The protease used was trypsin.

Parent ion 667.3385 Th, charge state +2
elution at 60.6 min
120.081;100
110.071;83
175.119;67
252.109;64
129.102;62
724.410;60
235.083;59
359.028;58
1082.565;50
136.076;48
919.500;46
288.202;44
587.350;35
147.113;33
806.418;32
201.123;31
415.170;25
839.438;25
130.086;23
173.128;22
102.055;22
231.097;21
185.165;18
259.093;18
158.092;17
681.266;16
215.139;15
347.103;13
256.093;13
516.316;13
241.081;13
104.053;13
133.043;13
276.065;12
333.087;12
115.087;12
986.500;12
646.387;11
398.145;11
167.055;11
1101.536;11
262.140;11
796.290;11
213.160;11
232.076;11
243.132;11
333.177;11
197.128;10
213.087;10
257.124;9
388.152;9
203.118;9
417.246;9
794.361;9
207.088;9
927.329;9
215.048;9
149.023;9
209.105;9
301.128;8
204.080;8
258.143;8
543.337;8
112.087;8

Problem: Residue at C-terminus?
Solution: It is arginine (R).

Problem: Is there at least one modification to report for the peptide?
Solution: Yes. To report: carbamidomethylation on C5.

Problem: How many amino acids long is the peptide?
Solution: Its length is 11 residues.

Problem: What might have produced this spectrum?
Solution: NHYIC(+57.02)SVLATR
Certainty: 99%

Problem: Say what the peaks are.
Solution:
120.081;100 none
110.071;83 immonium H
175.119;67 y1+
252.109;64 b2+
129.102;62 none
724.410;60 none
235.083;59 b2-NH3+
359.028;58 none
1082.565;50 y9+
136.076;48 immonium Y
919.500;46 y8+
288.202;44 none
587.350;35 none
147.113;33 none
806.418;32 y7+
201.123;31 none
415.170;25 b3+
839.438;25 none
130.086;23 none
173.128;22 none
102.055;22 none
231.097;21 none
185.165;18 none
259.093;18 none
158.092;17 y1-NH3+
681.266;16 none
215.139;15 none
347.103;13 none
256.093;13 none
516.316;13 none
241.081;13 none
104.053;13 none
133.043;13 immonium C(cam)
276.065;12 none
333.087;12 none
115.087;12 none
986.500;12 none
646.387;11 y6+
398.145;11 b3-NH3+
167.055;11 none
1101.536;11 none
262.140;11 none
796.290;11 none
213.160;11 none
232.076;11 none
243.132;11 none
333.177;11 none
197.128;10 none
213.087;10 none
257.124;9 none
388.152;9 none
203.118;9 none
417.246;9 none
794.361;9 none
207.088;9 none
927.329;9 none
215.048;9 none
149.023;9 none
209.105;9 none
301.128;8 none
204.080;8 none
258.143;8 none
543.337;8 none
112.087;8 immonium R-NH3

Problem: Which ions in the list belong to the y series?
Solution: y1, y6, y7, y8 and y9.

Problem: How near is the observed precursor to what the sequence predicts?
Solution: theoretical_mz=667.3377; error=+1.2 ppm.

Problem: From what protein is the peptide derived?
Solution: Dehydrogenase/reductase SDR family member 1 (A0A5K4F1L1), residues 137 to 147.

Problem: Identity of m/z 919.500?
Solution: m/z 919.500 is assigned as y8+, that is, the last 8 residues (ICSVLATR), charge 1+.